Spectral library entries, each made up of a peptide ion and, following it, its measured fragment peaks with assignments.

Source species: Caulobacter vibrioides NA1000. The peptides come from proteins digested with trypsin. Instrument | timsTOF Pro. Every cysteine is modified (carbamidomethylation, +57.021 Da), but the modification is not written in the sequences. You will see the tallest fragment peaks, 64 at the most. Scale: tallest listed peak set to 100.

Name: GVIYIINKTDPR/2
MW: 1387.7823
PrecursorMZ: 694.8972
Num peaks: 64
242.1850 6 a3
243.1520 8
249.1595 7
255.1392 12
255.1468 10 y2-NH3
255.1670 5
270.1823 21 b3
272.1700 100 y2
273.1606 8
302.5001 5
342.0602 5
384.2243 4
384.2678 4
414.1921 5
417.1830 11
433.2442 45 b4
441.1810 5
443.2223 5
444.1896 5
452.2864 6
459.2168 5
511.0900 4
518.3365 4 a5
529.2928 5
545.2966 4
546.3300 27 b5
548.3369 8
551.2480 5
554.3309 5
560.8148 7
561.7603 5
611.2883 9
616.8497 18 y10 2+
617.7381 4
624.2930 6
631.4075 6
632.3271 4
652.8111 6
659.4147 6 b6
660.4179 8
674.3534 5
679.8298 6
685.3241 5
692.2940 5
710.3519 5
713.3560 6 y6-NH3
715.3240 5
730.3636 8
730.3883 24 y6
843.4725 82 y7
848.4563 13
883.5516 4 b8-H2O
900.3743 5
902.5805 5
945.4962 10
947.4852 5
956.5540 18 y8
961.5446 6
1062.6053 5
1100.5875 17 b10-NH3
1117.6240 75 b10
1374.6025 5
1387.6630 42
1388.7932 54 p
Estimated confidence: secure

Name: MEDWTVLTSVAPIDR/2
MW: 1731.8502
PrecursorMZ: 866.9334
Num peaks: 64
270.1460 6
327.1287 4
376.1181 60 b3
378.1122 8
385.1558 10
403.1546 4
403.1678 6
458.2671 4
478.1732 5
483.2579 5 y4-NH3
496.1837 6
500.2821 63 y4
501.2603 4
502.2267 6 int DWTV
524.2299 4
534.2025 29 a4
535.2261 4
546.1882 5
547.2806 4
562.2033 5 b4
562.7667 5
569.2392 4
569.8325 5
571.3206 100 y5
576.2412 6
613.2644 18
616.2396 7
627.2506 6
635.2552 10 a5
645.2241 6 b5-H2O
662.3622 4
663.2421 17 b5
670.3936 24 y6
710.3248 5
716.3031 7
727.3477 4
728.3071 6
744.2996 35 b6-H2O
745.3163 4
757.4219 54 y7
759.4391 5
762.3131 34 b6
782.3689 5
786.3876 5
813.3564 4
845.4604 5
857.3882 10 b7-H2O
858.4716 74 y8
860.3514 7
868.9871 4
869.4352 4
875.3909 15 b7
971.5552 75 y9
976.4416 5 b8
976.4668 4
1053.5396 5
1064.1185 5
1070.6224 20 y10
1110.8777 7
1111.2031 5
1144.5514 4 b10-H2O
1171.6619 24 y11
1172.6331 5
1173.6813 9
Estimated confidence: secure

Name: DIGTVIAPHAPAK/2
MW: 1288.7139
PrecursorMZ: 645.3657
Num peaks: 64
201.1197 7
201.1259 7 a2
210.1060 3
218.1513 4 y2
229.1156 8 b2
235.1128 6
235.1207 6 int PH
256.1318 3
306.1548 3 int APH
307.1784 3
315.2061 13 y3
329.1901 5
353.2200 3
359.1844 3
359.1942 3 a4
369.1774 44 b4-H2O
372.2321 5
377.1957 14 int APHA
381.2168 6
386.2368 26 y4
387.1889 26 b4
391.2379 5
397.2439 6
399.2253 3
400.2332 4
403.2415 7
440.2481 6
452.7716 3
458.2595 6 a5
468.2474 31 b5-H2O
476.2929 3
486.2534 9 b5
486.2735 5
490.2794 14
492.2592 10
502.8022 5 y10 2+
522.3059 11 y11-H2O 2+
531.3088 16 y11 2+
539.2763 4
553.3072 7
561.3514 3
571.3511 7
581.3290 7 b6-H2O
584.8394 3
589.3419 10
599.3364 10 b6
620.3525 100 y6
636.8560 3 p-NH3 2+
637.3727 6
673.3777 14
675.3699 6
691.3892 89 y7
694.3947 3
729.3972 3
747.4183 7
804.4744 80 y8
903.4777 5
903.5437 36 y9
947.5259 3 a10
948.5278 5
975.5242 8 b10
1005.5851 5
1044.6042 26 y11-NH3
1061.6151 41 y11
Estimated confidence: secure